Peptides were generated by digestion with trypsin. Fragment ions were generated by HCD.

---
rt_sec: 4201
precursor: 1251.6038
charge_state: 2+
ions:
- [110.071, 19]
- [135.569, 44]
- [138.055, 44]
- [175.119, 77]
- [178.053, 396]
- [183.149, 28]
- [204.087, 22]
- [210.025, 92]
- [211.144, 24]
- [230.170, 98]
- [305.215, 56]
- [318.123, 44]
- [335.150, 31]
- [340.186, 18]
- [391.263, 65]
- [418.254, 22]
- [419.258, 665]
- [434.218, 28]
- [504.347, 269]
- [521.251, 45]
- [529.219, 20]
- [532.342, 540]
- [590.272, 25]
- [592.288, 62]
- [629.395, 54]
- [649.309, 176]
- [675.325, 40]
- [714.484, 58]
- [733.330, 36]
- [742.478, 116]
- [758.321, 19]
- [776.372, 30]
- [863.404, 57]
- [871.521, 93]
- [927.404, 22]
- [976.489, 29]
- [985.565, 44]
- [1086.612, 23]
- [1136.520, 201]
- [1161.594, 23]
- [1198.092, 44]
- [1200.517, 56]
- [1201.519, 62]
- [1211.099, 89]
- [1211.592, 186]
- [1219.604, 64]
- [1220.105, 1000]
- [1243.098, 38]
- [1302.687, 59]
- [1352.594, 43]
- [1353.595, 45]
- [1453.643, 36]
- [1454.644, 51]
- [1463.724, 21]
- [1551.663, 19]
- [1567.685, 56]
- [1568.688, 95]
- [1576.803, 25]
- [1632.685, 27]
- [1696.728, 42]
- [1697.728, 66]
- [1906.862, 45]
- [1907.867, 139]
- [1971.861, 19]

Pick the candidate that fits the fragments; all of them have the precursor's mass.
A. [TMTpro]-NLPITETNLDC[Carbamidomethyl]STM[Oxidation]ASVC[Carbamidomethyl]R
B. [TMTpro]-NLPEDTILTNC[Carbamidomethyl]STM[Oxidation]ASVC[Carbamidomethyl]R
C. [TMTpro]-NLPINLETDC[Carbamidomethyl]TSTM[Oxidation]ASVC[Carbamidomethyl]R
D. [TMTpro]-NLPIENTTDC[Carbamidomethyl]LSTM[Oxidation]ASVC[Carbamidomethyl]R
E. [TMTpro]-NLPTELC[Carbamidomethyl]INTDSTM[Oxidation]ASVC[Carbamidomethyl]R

D, that is, [TMTpro]-NLPIENTTDC[Carbamidomethyl]LSTM[Oxidation]ASVC[Carbamidomethyl]R.

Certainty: very high
Fragment ions:
419.258,b1
532.342,b2
504.347,a2
1136.520,y10-CH4SO
742.478,b4
1568.688,y14-CH4SO iso1
871.521,b5
175.119,y1
1697.728,y15-CH4SO iso1
391.263,a1
1219.604,p-CH4SO^2
1201.519,y10 iso1
592.288,y5
1302.687,b9
714.484,a4
863.404,y8-CH4SO
1567.685,y14-CH4SO
305.215,tag ion
1200.517,y10
629.395,b3
1454.644,y13-CH4SO iso1
1353.595,y12-CH4SO iso1
521.251,y4
1906.862,y17-CH4SO
985.565,b6
318.123,y2-NH3
1352.594,y12-CH4SO
1696.728,y15-CH4SO
675.325,y6-CH4SO
1243.098,p-NH3^2
1453.643,y13-CH4SO
335.150,y2
776.372,y7-CH4SO
976.489,y9-CH4SO
434.218,y3
1086.612,b7
927.404,y8
340.186,int. PIE